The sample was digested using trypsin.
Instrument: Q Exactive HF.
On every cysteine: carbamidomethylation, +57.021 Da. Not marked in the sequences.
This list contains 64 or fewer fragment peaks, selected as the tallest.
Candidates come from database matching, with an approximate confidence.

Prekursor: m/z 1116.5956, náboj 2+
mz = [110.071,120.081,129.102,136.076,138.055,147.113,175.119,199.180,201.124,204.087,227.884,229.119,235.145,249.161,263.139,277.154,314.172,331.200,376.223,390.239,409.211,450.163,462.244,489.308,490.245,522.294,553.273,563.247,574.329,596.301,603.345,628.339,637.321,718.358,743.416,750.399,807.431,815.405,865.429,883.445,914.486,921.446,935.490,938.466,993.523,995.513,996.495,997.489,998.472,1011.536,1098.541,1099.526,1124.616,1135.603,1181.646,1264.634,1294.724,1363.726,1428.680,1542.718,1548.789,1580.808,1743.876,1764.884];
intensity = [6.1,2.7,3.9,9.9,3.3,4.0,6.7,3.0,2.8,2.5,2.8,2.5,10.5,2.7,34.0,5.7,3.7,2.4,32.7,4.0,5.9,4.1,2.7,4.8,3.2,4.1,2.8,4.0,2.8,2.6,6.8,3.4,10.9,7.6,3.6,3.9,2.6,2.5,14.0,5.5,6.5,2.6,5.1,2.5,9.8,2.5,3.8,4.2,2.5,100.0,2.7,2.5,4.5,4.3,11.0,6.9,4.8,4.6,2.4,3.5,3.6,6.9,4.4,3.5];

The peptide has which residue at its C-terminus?
It is lysine (K).

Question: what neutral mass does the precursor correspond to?
2231.177 Da, where the mass equals 2 times (m/z − 1.00728).

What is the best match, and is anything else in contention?
VYLIYGNDLGLPPVDLDLDK [0.99]

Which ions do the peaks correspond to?
129.102 (y_1-H2O), 136.076 (immonium Y), 147.113 (y_1), 201.124 (internal DL-CO), 229.119 (internal DL), 235.145 (a_2), 249.161 (internal YL-CO), 263.139 (b_2), 277.154 (internal YL), 376.223 (b_3), 390.239 (internal YLI), 409.211 (internal PPVD), 450.163 (internal YGND), 489.308 (b_4), 490.245 (y_4), 522.294 (internal PPVDL), 603.345 (y_5), 637.321 (internal PPVDLD), 718.358 (y_6), 914.486 (y_8), 921.446 (b_8-NH3), 938.466 (b_8), 993.523 (y_9-H2O), 1011.536 (y_9), 1124.616 (y_10), 1181.646 (y_11), 1294.724 (y_12), 1580.808 (y_15), 1743.876 (y_16)

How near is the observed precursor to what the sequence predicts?
Error +1.8 ppm vs. calculated m/z 1116.5936.